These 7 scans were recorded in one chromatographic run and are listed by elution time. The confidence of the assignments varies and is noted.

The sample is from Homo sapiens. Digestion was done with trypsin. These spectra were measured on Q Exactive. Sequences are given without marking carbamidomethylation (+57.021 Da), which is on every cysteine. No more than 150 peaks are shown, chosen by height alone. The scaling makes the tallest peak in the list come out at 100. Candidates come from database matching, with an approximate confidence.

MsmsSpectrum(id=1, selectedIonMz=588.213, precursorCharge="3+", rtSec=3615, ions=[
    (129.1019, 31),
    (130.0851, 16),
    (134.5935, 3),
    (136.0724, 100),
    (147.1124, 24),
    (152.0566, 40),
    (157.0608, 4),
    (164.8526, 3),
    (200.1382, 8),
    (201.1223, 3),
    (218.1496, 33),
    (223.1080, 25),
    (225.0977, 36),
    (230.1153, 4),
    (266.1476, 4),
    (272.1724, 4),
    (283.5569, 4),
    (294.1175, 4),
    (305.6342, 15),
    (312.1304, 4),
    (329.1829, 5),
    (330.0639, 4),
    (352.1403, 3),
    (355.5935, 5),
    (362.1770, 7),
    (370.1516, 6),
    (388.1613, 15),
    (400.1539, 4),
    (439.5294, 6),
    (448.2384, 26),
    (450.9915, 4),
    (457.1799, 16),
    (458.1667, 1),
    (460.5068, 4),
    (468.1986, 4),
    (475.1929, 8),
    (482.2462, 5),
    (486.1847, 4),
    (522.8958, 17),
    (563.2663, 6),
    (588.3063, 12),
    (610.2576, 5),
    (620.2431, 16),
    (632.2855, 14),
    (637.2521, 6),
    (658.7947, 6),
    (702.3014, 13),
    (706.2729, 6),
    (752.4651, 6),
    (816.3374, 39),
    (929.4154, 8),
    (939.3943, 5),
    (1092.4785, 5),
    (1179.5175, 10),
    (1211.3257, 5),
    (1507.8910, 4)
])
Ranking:
1) YSHSYLS[Phospho]DS[Phospho]DTEAK | highly likely
Protein match: Unconventional myosin-XVIIIa (MYO18A, Q92614)
Fragment annotation:
y1	147.1124
y2	218.1496
y4	448.2384
y5	563.2663
b3	388.1613
b4	475.1929
y1-H2O	129.1019
y1-NH3	130.0851
y2-H2O	200.1382
y2-NH3	201.1223
y3-H2O	329.1829
y6-H3PO4	632.2855
b3-H2O	370.1516
b4-H2O	457.1799
b5-H2O	620.2431
b8-H3PO4(2+)	468.1986
a2	223.1080
internal SHS-H2O	294.1175
internal SHS	312.1304

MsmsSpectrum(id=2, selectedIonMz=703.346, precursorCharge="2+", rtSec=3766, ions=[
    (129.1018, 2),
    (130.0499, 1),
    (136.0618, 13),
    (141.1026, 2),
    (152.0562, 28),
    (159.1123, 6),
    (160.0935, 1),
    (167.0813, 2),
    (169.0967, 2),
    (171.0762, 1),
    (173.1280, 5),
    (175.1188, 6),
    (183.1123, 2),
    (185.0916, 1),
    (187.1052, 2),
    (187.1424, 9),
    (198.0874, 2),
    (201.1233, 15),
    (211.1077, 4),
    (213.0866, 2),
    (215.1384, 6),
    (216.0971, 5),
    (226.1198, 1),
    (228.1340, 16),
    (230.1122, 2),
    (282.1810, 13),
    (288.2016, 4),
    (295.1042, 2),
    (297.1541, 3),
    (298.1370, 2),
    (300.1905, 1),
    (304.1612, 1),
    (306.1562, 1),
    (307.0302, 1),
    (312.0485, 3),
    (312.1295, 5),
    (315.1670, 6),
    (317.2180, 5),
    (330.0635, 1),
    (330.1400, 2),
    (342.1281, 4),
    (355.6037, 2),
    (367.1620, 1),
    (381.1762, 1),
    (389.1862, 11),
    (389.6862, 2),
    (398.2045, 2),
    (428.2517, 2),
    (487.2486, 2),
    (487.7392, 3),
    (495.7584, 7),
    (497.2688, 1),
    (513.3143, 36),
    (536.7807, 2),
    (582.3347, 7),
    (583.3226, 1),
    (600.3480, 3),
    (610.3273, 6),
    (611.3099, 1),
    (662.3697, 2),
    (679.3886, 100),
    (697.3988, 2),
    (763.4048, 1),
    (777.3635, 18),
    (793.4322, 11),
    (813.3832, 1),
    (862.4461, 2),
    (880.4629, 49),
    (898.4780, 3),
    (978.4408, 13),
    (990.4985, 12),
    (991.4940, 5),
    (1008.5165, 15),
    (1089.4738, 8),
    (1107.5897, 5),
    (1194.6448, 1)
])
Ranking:
1) LSVQSNPS[Phospho]PQLR | almost certain
Fragment annotation:
y1	175.1188
y2	288.2016
y4	513.3143
y6	777.3635
y6(2+)	389.1862
y8	978.4408
b2	201.1233
b3	300.1905
b4	428.2517
y5-H3PO4	582.3347
y6-H3PO4	679.3886
y7-H3PO4	793.4322
y8-H3PO4	880.4629
y9-H3PO4	1008.5165
y9-NH3	1089.4738
y10-H3PO4	1107.5897
b2-H2O	183.1123
b3-H2O	282.1810
b5-H2O	497.2688
b6-H2O	611.3099
a2	173.1280
internal QS-H2O	198.0874
internal QS	216.0971
internal PQ	226.1198
internal VQ	228.1340
internal SVQ-H2O	297.1541
internal QSN-H2O	312.1295
internal SVQ	315.1670
internal QSN	330.1400
y6(2+) isotope	389.6862

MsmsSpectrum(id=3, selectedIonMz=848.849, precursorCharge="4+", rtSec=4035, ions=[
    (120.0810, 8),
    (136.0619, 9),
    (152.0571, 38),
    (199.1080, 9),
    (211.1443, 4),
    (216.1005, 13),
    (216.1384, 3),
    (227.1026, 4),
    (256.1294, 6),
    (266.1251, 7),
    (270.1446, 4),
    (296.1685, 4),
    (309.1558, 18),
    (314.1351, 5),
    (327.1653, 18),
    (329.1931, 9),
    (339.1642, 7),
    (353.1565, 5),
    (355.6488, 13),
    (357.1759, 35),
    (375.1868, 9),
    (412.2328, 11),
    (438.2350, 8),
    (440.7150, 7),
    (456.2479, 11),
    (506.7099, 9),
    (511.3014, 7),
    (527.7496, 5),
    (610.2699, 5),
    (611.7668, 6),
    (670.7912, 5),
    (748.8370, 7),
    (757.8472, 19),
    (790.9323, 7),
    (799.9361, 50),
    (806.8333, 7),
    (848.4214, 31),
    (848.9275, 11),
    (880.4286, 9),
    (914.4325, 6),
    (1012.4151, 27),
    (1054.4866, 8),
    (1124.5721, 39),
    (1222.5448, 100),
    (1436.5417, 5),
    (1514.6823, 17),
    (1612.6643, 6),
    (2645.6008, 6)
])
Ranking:
1) TNSDSALHQSTMT[Phospho]PTQPESFSSGS[Phospho]QDVHQK | less likely
2) TNS[Phospho]DSALHQSTMTPTQPESFSSGS[Phospho]QDVHQK | less likely
3) TNSDS[Phospho]ALHQSTMTPTQPESFSSGS[Phospho]QDVHQK | less likely
4) TNSDSALHQS[Phospho]TMTPTQPESFSSGS[Phospho]QDVHQK | less likely
Positional isomers that this scan does not fully resolve.
Fragment annotation (best match):
y3	412.2328
y4	511.3014
y14	1612.6643
y14(2+)	806.8333
b2	216.1005
y8-H3PO4	880.4286
y8-H3PO4(2+)	440.7150
y10-H3PO4	1054.4866
y10-H3PO4(2+)	527.7496
y14-H3PO4	1514.6823
y14-H3PO4(2+)	757.8472
b13-H2O	1436.5417
F immonium	120.0810

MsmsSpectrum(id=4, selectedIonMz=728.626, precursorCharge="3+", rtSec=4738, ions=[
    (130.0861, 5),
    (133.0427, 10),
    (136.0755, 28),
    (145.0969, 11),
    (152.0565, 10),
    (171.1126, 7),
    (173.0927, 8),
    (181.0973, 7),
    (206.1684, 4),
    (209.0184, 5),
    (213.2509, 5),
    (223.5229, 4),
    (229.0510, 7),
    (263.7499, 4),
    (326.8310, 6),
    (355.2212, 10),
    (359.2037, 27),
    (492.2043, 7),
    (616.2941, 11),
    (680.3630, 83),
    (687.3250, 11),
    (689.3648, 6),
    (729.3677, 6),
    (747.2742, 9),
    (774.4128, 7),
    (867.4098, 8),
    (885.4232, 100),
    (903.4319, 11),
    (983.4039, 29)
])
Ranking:
1) TASDTDSSYCIPTAGMS[Phospho]PSR | highly likely
Protein match: GRB2-associated-binding protein 1 (GAB1, Q13480)
Fragment annotation:
y3	359.2037
y9	983.4039
y9(2+)	492.2043
b2	173.0927
y6-H3PO4	616.2941
y7-H3PO4	687.3250
y9-H3PO4	885.4232
b8-H2O	747.2742
a2	145.0969
C(cam) immonium	133.0427
Y immonium	136.0755

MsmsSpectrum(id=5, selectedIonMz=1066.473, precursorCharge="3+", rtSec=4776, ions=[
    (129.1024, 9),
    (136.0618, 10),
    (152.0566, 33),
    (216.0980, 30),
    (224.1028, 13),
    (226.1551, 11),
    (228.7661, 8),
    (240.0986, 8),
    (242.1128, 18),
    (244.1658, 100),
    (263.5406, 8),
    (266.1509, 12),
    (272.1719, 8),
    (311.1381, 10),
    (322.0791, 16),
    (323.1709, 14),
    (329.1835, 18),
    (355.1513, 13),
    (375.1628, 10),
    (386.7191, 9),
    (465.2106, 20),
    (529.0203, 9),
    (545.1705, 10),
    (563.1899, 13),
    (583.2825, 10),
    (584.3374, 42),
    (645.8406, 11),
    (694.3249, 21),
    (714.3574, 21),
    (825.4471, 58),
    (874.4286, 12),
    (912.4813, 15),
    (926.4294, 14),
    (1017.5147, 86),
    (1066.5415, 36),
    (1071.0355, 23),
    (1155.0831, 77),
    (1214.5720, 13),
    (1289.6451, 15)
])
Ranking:
1) TNLTSQSSTTNLPGS[Phospho]PGSPGS[Phospho]PGSPGSPGSVPK | about even
2) TNLTSQSSTTNLPGSPGS[Phospho]PGS[Phospho]PGSPGSPGSVPK | less likely
Positional isomers that this scan does not fully resolve.
Fragment annotation (best match):
y2	244.1658
y6	584.3374
y9	825.4471
y10	912.4813
y15(2+)	694.3249
b2	216.0980
b3	329.1835
y1-H2O	129.1024
y2-H2O	226.1551
y15-H3PO4	1289.6451
y21-H3PO4(2+)	926.4294
internal PGS-H2O	224.1028
internal PGS	242.1128
internal PGS[Phospho]	322.0791
internal PGS[Phospho]PGS	563.1899

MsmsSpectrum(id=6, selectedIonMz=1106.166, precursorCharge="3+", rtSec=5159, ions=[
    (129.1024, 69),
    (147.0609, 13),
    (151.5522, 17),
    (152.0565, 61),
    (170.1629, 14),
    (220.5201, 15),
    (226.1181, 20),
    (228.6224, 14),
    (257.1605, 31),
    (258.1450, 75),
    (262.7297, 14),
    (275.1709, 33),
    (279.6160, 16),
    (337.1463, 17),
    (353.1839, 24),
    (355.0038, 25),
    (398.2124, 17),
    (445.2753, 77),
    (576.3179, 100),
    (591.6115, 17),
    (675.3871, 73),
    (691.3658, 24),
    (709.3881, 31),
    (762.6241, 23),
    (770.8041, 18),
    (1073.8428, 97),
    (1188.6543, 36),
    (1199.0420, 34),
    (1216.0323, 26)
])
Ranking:
1) [Gln->pyro-Glu]-QLQDKLNES[Phospho]DEQHQENEGTNQLVMGIQK | highly likely
2) [Gln->pyro-Glu]-QLQDKLNESDEQHQENEGT[Phospho]NQLVMGIQK | less likely
Positional isomers that this scan does not fully resolve.
Protein match: Transcription initiation factor TFIID subunit 7 (TAF7, Q15545)
Fragment annotation (best match):
y2	275.1709
y4	445.2753
y5	576.3179
y6	675.3871
y11	1188.6543
b3	353.1839
b6	709.3881
y1-H2O	129.1024
y2-H2O	257.1605
y2-NH3	258.1450
b21-H3PO4(2+)	1216.0323

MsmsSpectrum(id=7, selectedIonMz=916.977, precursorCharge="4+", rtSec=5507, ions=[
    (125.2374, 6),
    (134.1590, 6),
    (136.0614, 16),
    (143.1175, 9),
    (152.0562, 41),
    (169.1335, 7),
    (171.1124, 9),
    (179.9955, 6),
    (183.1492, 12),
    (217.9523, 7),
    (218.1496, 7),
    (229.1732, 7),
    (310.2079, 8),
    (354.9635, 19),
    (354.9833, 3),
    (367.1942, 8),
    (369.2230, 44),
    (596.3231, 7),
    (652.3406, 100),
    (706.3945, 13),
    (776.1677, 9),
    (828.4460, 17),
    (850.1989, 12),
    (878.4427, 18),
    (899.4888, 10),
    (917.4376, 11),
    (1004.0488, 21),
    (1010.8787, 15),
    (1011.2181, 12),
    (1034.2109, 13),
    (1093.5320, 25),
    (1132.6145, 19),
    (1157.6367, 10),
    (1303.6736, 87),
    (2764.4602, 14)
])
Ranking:
1) VASPLSPTSLTHTSRPPAALT[Phospho]PVPLSQGDLSHPPR | less likely
2) VAS[Phospho]PLSPTSLTHTSRPPAALTPVPLSQGDLSHPPR | less likely
3) VASPLS[Phospho]PTSLTHTSRPPAALTPVPLSQGDLSHPPR | less likely
Positional isomers that this scan does not fully resolve.
Fragment annotation (best match):
y3	369.2230
y6	706.3945
y8	878.4427
y10	1093.5320
y12	1303.6736
y12(2+)	652.3406
b2	171.1124
b12(2+)	596.3231
b23-H3PO4(2+)	1132.6145
a2	143.1175